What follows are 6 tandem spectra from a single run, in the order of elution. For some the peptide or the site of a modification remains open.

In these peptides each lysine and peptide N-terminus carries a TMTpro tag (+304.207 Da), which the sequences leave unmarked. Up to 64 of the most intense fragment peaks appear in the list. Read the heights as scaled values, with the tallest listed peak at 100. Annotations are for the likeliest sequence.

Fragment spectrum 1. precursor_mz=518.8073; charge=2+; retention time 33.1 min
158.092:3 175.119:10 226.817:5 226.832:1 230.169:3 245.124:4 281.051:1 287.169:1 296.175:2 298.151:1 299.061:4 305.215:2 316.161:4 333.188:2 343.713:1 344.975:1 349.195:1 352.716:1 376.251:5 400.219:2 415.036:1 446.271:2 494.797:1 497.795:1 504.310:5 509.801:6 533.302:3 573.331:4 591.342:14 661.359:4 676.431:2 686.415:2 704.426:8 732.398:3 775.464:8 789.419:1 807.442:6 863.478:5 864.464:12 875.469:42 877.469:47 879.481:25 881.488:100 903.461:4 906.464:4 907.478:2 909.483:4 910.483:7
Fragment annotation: y1+ +R = 175.119; y3+ +AS = 333.188; y4+ +I = 446.271; y5+ +S = 533.302; y6+ +Q = 661.359; b1+ +A = 376.251; b2+ +Q = 504.310; b3+ +S = 591.342; b4+ +I = 704.426; b5+ +A = 775.464; y1-NH3+ = 158.092; y2-NH3+ = 245.124; y3-NH3+ = 316.161; b3-H2O+ = 573.331; b4-H2O+ = 686.415; a4+ = 676.431; prec-H2O++ = 509.801; int(QSIA) = 400.219; intact tag = 305.215
Putative IDs:
- AQSIASR | toss-up, 50%
- AQSLASR | toss-up, 50%

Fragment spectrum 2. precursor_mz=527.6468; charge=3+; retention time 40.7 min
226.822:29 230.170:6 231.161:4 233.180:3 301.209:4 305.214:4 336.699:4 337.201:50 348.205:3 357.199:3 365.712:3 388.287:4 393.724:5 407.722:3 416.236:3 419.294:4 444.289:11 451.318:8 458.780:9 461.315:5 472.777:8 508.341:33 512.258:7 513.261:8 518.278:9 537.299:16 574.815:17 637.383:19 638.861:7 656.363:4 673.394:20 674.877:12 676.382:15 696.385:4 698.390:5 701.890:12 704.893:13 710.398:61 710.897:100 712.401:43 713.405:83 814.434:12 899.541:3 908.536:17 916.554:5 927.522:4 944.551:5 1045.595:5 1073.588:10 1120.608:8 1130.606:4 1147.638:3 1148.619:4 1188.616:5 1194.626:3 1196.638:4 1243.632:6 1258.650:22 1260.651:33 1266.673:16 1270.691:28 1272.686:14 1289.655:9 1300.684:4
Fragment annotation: y1+ +K = 451.318; y2+ +G = 508.341; y3+ +E = 637.383; y6+ +GTL = 908.536; y8+ +PD = 1120.608; b1+ +R = 461.315; b1++ = 231.161; b3+ +PD = 673.394; b3++ = 337.201; b4++ +G = 365.712; b5++ +T = 416.236; b6+ +L = 944.551; b6++ = 472.777; b7+ +E = 1073.588; b7++ = 537.299; b8+ +G = 1130.606; b3-NH3+ = 656.363; b4-H2O+ = 712.401; b4-NH3++ = 357.199; b5-NH3+ = 814.434; b5-NH3++ = 407.722; b6-NH3+ = 927.522; a6+ = 916.554; a7+ = 1045.595; intact tag = 305.214
Putative IDs:
- RPDGTLEGK | near certain, 99%
Modified residues: only the fixed ones
Precursor mass error: +0.4 ppm
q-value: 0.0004

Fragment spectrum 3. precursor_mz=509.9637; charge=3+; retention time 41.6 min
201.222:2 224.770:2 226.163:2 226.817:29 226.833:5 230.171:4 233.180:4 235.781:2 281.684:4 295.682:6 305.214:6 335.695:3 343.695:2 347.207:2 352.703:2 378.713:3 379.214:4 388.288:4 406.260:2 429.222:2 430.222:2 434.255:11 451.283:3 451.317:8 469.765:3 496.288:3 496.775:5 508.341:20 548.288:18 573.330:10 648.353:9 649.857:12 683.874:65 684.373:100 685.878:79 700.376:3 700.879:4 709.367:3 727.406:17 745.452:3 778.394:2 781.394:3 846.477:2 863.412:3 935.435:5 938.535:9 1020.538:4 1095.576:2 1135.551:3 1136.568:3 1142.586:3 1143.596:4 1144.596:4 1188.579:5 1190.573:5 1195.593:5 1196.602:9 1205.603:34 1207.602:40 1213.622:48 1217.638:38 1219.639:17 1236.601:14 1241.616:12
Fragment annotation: y1+ +K = 451.317; y1++ = 226.163; y2+ +G = 508.341; y6++ = 469.765; b1+ +E = 434.255; b2++ +R = 295.682; b6+ = 1020.538; b2-NH3+ = 573.330; b3-NH3++ = 335.695; b4-NH3+ = 727.406; a1+ = 406.260; intact tag = 305.214
Putative IDs:
- ERPGFEGK | very likely, 85%
- another sequence or form | long shot, 15%
Modified residues: only the fixed ones
Precursor mass error: -0.6 ppm
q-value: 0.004
Protein match: Putative phosphodiesterase/alkaline phosphatase D (phoD, Q6MK96)
Position in protein: 190-197

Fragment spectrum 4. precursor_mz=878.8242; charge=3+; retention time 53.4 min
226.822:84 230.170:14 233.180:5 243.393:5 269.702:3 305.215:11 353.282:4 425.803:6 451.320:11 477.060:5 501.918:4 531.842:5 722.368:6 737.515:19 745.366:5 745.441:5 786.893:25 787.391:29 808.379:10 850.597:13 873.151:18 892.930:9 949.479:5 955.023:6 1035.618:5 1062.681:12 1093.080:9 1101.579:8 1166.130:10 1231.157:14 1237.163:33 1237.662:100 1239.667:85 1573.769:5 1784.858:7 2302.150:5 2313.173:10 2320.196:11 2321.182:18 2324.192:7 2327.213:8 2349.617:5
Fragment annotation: y1+ +K = 451.320; y10++ = 722.368; y11++ +E = 786.893; y13+ +PD = 1784.858; y13++ = 892.930; y14++ +L = 949.479; b1+ +K = 737.515; b2+ +L = 850.597; b2++ = 425.803; b4+ +PD = 1062.681; b4++ = 531.842; prec-NH3+++ = 873.151; intact tag = 305.215; y11++ M+1 = 787.391
Putative IDs:
- KLPDESSGAREEFEK | very likely, 90%
Modified residues: only the fixed ones
Precursor mass error: +1.0 ppm
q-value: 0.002
Protein match: histidine kinase (Bd3367, Q6MI13)
Position in protein: 219-233

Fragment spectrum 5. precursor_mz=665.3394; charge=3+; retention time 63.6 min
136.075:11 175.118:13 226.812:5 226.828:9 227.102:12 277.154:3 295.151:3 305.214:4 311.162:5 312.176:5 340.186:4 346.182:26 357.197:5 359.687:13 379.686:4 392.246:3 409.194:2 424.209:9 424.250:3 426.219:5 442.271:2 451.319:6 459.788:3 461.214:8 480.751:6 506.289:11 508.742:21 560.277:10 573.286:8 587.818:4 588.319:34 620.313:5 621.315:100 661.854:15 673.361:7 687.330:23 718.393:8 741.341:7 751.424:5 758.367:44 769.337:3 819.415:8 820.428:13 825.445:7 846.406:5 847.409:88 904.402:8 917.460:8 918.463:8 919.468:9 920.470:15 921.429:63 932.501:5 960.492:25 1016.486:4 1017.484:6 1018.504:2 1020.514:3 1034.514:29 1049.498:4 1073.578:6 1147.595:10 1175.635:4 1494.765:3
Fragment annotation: y1+ +R = 175.118; y2+ +H = 312.176; y3+ +N = 426.219; y4+ +F = 573.286; y5+ +N = 687.330; y6+ +A = 758.367; y6++ = 379.686; y7+ +Y = 921.429; y7++ = 461.214; y8+ +L = 1034.514; y9+ +L = 1147.595; b1+ +S = 392.246; b2+ +N = 506.289; b3+ +D = 621.315; b5+ +PE = 847.409; b6+ +L = 960.492; b7+ +L = 1073.578; y2-NH3+ = 295.151; y3-NH3+ = 409.194; y6-NH3+ = 741.341; y7-NH3+ = 904.402; y8-NH3+ = 1017.484; a5+ = 819.415; a6+ = 932.501; int(PE) = 227.102; int(LY) = 277.154; int(PEL) = 340.186; Y immonium = 136.075; intact tag = 305.214
Putative IDs:
- SNDPELLYANFNHR | near certain, 99%
Modified residues: only the fixed ones
Precursor mass error: -0.7 ppm
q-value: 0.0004
Protein match: Uncharacterized protein (Bd2429, Q6MKG4)
Position in protein: 720-733

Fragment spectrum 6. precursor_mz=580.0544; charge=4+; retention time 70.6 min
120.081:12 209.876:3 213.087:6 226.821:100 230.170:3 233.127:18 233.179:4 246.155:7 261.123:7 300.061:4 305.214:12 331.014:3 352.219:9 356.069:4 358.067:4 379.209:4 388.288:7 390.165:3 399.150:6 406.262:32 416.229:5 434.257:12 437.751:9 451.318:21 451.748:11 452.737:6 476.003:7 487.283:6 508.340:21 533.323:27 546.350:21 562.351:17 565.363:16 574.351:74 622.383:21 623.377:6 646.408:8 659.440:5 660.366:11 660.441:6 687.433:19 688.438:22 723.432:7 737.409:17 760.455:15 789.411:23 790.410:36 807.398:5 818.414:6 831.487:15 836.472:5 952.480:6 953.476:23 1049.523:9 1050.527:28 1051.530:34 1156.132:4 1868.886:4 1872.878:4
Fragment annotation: y1+ +K = 451.318; y2+ +G = 508.340; y3+ +G = 565.363; y4+ +G = 622.383; y5+ +T = 723.432; b1+ +E = 434.257; b2+ +V = 533.323; b3+ +I = 646.408; b5+ +GG = 760.455; b6+ +A = 831.487; a1+ = 406.262; int(EDGP) = 399.150; F immonium = 120.081; intact tag = 305.214
Putative IDs:
- EVIGGAFSEDGPMTGGGK | near certain, 99%
Modified residues: only the fixed ones
Precursor mass error: -1.4 ppm
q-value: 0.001
Protein match: Uncharacterized protein (Bd2443, Q6MKF1)
Position in protein: 377-394
Probable co-eluting peptide: TPAIPYEDLSVAR, 3+, precursor 579.32. Ions: y2+ = 246.155; b3+ = 574.351; y6+ = 660.366; b4+ = 687.433; y7+ = 789.411; y9+ = 1049.523

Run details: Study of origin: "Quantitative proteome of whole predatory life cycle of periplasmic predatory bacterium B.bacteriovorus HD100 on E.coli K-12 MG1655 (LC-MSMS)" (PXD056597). Derived from Bdellovibrio bacteriovorus HD100. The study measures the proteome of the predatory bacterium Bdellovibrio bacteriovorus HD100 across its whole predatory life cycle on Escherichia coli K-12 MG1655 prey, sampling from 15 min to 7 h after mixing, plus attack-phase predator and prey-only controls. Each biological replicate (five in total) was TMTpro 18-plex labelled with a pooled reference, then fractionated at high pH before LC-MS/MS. Sample details: strain: HD100 and K-12 MG1655; material: cell pellet; genotype: wild type; medium: Ca/HEPES buffer. Protease: trypsin. Acquired on Orbitrap Fusion Lumos.